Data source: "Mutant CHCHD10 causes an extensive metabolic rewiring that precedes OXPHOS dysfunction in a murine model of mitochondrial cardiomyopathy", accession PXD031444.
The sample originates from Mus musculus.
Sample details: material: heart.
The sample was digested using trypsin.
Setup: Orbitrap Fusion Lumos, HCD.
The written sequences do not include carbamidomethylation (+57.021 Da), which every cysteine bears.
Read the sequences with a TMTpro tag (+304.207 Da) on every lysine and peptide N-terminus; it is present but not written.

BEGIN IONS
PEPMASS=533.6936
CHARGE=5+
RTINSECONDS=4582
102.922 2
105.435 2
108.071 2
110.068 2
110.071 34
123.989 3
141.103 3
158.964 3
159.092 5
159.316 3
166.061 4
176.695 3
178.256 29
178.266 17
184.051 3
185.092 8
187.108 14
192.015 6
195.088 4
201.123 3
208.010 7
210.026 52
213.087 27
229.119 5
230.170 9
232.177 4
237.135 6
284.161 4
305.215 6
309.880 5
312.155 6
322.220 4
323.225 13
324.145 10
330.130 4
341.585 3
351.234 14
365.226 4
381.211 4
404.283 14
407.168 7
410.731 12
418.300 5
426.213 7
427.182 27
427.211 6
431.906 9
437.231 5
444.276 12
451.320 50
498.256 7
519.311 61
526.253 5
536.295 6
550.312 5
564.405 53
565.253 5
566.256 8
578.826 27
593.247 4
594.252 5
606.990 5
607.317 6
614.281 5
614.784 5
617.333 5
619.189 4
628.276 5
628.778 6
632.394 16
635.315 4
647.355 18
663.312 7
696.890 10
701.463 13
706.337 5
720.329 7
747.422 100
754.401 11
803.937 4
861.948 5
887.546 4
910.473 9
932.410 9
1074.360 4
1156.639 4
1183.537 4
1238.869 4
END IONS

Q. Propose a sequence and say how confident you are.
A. VDIDVPDVDVHGPDWHLK 99%

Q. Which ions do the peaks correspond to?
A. [(110.07, "imm H"), (159.09, "imm W"), (185.09, "int PD-CO"), (195.09, "int HG"), (201.12, "int DI-CO"), (213.09, "int PD"), (229.12, "int DI"), (237.14, "int VH"), (305.22, "intact tag"), (312.16, "int DVP"), (324.15, "int WH"), (330.13, "int DVD"), (351.23, "y3^2"), (404.28, "b1"), (407.17, "int HGPD"), (427.18, "int DVPD"), (431.91, "y8^3"), (437.23, "int WHL"), (444.28, "y4^2"), (451.32, "y1"), (519.31, "b2"), (526.25, "int PDVDV"), (536.30, "y11^3"), (550.31, "y6^2"), (564.41, "y2"), (578.83, "y7^2"), (606.99, "y13^3"), (632.39, "b3"), (647.36, "y8^2"), (663.31, "int PDVDVH"), (696.89, "y9^2"), (701.46, "y3"), (747.42, "b4"), (754.40, "y10^2"), (803.94, "y11^2"), (887.55, "y4"), (1156.64, "y7")]

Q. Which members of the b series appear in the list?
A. b1, b2, b3 and b4.

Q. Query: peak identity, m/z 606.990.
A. The peak at m/z 606.990 is the ion y13^3, which here means the last 13 residues (PDVDVHGPDWHLK), charge 3+.